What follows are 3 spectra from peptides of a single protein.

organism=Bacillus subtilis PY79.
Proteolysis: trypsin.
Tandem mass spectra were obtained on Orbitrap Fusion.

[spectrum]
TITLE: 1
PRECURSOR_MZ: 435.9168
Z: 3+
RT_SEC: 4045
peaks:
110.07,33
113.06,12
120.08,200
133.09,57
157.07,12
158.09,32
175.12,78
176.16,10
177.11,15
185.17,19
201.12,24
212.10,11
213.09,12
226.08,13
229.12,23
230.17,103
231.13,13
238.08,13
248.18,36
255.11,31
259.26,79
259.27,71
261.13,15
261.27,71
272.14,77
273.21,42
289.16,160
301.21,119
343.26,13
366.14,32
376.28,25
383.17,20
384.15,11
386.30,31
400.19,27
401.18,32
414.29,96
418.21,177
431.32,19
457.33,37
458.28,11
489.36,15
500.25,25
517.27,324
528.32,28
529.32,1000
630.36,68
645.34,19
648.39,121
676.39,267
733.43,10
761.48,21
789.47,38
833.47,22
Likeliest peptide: (+229.16)-AIDFLVENR - 99%
Peak annotations: b3 = 529.32; y4 = 517.27; b4 = 676.39; imm F = 120.08; y3 = 418.21; y2 = 289.16; a4 = 648.39; b1 = 301.21; intact tag = 230.17; b2 = 414.29; y1 = 175.12; y2-NH3 = 272.14; y5 = 630.36; a1 = 273.21; b5 = 789.47; y1-NH3 = 158.09; y3-NH3 = 401.18; a2 = 386.30; y3-H2O = 400.19; y4-NH3 = 500.25; int ID-CO = 201.12; int ID = 229.12; a5 = 761.48

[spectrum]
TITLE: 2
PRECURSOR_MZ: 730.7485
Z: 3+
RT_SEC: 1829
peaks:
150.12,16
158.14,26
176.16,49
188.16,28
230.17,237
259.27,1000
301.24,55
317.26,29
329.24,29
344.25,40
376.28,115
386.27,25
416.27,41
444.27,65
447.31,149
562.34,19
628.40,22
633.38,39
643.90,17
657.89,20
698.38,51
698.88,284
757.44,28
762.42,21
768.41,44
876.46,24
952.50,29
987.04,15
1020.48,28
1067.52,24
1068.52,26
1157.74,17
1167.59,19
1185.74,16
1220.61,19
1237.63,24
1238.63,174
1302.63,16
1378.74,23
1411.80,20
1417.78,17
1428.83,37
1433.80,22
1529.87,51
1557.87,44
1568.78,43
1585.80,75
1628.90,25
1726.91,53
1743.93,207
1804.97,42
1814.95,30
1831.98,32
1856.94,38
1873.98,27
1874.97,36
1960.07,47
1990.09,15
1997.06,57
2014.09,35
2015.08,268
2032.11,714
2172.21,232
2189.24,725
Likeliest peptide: (+229.16)-RLEEAK(+229.16)ENEADAK(+229.16) - 99%
Peak annotations: intact tag = 230.17; b11 = 1743.93; y2 = 447.31; y1 = 376.28; b11-NH3 = 1726.91; a9 = 1529.87; b9 = 1557.87; y12 = 1804.97; y4 = 633.38; b8 = 1428.83; b4 = 757.44; b10 = 1628.90; b1 = 386.27; y6 = 876.46; b3 = 628.40; y9 = 1433.80; y5 = 762.42; b7++ = 657.89; b8-NH3 = 1411.80; y3 = 562.34; a6 = 1157.74; b6 = 1185.74

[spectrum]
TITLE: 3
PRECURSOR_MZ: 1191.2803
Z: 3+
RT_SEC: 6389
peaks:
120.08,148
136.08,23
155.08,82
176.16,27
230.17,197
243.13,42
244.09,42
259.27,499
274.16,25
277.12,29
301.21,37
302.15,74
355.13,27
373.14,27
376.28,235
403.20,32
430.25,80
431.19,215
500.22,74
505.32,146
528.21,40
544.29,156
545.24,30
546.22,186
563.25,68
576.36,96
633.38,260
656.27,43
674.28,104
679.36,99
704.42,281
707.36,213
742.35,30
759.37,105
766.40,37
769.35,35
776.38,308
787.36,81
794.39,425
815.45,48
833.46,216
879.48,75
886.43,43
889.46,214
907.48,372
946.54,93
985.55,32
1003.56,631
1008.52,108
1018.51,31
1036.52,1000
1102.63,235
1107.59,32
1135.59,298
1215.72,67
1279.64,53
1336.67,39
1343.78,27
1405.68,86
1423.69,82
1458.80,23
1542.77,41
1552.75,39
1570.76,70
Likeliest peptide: (+229.16)-AENYSLEVGSGSFIPGFEDQLVGLEAGAEK(+229.16) - 99%
Peak annotations: b7 = 1036.52; y8 = 1003.56; b5 = 794.39; b6 = 907.48; b5-H2O = 776.38; b8 = 1135.59; y5 = 704.42; y4 = 633.38; y1 = 376.28; y9 = 1102.63; y6 = 833.46; int PGFE = 431.19; b6-H2O = 889.46; b4 = 707.36; intact tag = 230.17; int PGFED = 546.22; b3 = 544.29; imm F = 120.08; y2 = 505.32; a7 = 1008.52; int PGFEDQ = 674.28; a4 = 679.36; y3 = 576.36; y7 = 946.54; b12-H2O = 1405.68; b12 = 1423.69; int PG = 155.08; b2 = 430.25; a6 = 879.48; int PGF = 302.15; b13 = 1570.76; y10 = 1215.72; b10 = 1279.64; y6-H2O = 815.45; int EN = 244.09; int LE = 243.13; a13 = 1542.77; b13-H2O = 1552.75; b11 = 1336.67; b1 = 301.21; a5 = 766.40; a8 = 1107.59; y8-H2O = 985.55; b7-H2O = 1018.51; int FE = 277.12; int EDQ = 373.14; y11 = 1343.78; int EDQ-H2O = 355.13; y12 = 1458.80; imm Y = 136.08

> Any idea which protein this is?
Trigger factor (tig, P80698).

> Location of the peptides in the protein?
AENYSLEVGSGSFIPGFEDQLVGLEAGAEK (184-213), RLEEAKENEADAK (275-287), AIDFLVENR (416-424).

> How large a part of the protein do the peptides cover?
In residues: 52 of 424, or 12%.